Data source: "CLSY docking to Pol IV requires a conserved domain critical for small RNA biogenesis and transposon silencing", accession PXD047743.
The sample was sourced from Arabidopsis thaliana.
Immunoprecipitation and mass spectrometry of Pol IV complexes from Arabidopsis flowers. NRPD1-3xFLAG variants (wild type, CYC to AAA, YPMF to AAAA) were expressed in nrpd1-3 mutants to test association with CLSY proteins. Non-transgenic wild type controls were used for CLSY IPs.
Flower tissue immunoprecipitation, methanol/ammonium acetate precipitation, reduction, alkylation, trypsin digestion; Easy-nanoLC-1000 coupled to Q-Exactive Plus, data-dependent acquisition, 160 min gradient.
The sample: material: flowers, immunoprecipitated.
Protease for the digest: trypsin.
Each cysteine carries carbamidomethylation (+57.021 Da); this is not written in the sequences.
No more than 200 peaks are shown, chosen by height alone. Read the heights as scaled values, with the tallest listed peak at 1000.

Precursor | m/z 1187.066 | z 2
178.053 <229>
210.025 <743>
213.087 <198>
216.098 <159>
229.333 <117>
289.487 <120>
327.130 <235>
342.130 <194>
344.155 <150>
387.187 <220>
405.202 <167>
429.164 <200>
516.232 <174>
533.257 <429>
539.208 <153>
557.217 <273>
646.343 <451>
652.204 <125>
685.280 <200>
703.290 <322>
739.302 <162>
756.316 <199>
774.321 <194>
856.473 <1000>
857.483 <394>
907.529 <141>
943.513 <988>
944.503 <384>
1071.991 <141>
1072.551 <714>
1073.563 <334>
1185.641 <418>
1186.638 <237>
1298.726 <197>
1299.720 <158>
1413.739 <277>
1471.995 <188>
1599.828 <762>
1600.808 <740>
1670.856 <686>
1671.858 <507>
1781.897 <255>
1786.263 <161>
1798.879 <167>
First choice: ETESQQAGEDLLESPLLQEEK
How sure: very strong, 99%
Alternative assignments: n/a
Modifications: none; Molecular formula: C99H161N25O42; Calculated mass: 2372.1231 Da; Cleavages seen: 11 of 20; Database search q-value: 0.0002; Measured neutral mass: 2372.117 Da; Order taken from the database: E1-Q5, G8-E9, P15-L16, E19-K21
What each peak is:
  405.202 y3
  533.257 y4
  646.343 y5
  856.473 y7
  943.513 y8
  1072.551 y9
  1298.726 y11
  1413.739 y12
  1599.828 y14
  1670.856 y15
  1798.879 y16
  703.290 b6
  774.321 b7
  387.187 y3-H2O
  516.232 y4-NH3
  1781.897 y16-NH3
  213.087 b2-H2O
  342.130 b3-H2O
  429.164 b4-H2O
  557.217 b5-H2O
  685.280 b6-H2O
  756.316 b7-H2O
  216.098 internal-SQ
  344.155 internal-SQQ
  857.483 y7 iso1
  1073.563 y9 iso1
  1299.720 y11 iso1
  1671.858 y15 iso1